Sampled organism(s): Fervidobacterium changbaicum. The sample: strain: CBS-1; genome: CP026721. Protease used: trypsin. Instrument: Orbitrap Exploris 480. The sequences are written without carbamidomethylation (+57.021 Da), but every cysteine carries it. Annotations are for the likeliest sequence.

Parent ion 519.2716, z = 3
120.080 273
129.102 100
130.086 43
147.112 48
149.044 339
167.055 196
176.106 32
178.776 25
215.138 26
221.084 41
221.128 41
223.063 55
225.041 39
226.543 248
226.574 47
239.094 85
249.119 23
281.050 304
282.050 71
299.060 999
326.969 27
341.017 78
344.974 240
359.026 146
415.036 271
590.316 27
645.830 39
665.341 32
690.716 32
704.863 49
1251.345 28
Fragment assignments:
y_1 147.112
y_5 665.341
y_9^2 590.316
y_11^2 704.863
b_2 249.119
y_1-H2O 129.102
y_1-NH3 130.086
y_10-NH3^2 645.830
a_2 221.128
Imm-F 120.080
Best match: FTQKEEKELFEK (90%)
Chemical formula: C71H110N16O23; Mass error: -0.0 ppm; Residues the ladder does not order: K4-K7, E8-E11